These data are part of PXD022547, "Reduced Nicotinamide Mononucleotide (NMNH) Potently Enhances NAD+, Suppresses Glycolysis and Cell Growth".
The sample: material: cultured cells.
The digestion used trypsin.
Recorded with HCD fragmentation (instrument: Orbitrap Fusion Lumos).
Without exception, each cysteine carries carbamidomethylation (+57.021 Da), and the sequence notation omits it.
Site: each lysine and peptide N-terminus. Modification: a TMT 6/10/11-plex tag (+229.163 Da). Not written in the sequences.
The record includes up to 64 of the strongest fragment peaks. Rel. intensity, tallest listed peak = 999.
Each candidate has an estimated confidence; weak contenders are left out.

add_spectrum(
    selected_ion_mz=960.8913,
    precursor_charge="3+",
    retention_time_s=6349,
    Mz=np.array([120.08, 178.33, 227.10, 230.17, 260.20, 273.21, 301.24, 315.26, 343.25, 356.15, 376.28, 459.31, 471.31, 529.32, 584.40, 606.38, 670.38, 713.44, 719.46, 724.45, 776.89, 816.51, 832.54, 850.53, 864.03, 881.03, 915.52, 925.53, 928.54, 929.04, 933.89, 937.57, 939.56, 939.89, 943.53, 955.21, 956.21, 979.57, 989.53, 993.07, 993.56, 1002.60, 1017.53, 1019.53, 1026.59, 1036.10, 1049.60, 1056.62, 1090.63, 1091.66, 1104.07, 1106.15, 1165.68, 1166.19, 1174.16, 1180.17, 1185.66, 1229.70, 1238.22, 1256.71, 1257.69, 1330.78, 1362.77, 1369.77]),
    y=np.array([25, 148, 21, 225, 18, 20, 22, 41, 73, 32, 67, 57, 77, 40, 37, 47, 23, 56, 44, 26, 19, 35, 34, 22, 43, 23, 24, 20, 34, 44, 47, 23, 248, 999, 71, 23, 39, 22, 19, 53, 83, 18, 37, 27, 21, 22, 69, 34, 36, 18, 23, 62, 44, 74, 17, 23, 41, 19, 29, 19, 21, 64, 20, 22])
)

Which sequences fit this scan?
LQLETEIEALKEELLFM(ox)K, secure, 99%

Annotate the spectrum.
376.28 is y_1, 670.38 is y_3, 343.25 is b_1, 471.31 is b_2, 584.40 is b_3, 713.44 is b_4, 943.53 is b_6, 1056.62 is b_7, 1185.66 is b_8, 1369.77 is b_10, 864.03 is b_11^2+, 928.54 is b_12^2+, 993.07 is b_13^2+, 1049.60 is b_14^2+, 1106.15 is b_15^2+, 459.31 is y_2-64, 606.38 is y_3-64, 719.46 is y_4-64, 832.54 is y_5-64, 1090.63 is y_7-64, 315.26 is a_1, 939.56 is parent-64^3+, 955.21 is parent-17^3+, 120.08 is imm F, 230.17 is intact tag, 929.04 is b_12^2+ iso1, 993.56 is b_13^2+ iso1

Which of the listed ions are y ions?
y1 and y3.

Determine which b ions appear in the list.
b1, b2, b3, b4, b6, b7, b8, b10, b11, b12, b13, b14 and b15.

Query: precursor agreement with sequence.
The m/z calculates to 960.8919, so the error is -0.6 ppm.

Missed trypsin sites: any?
1, C-terminal to K11.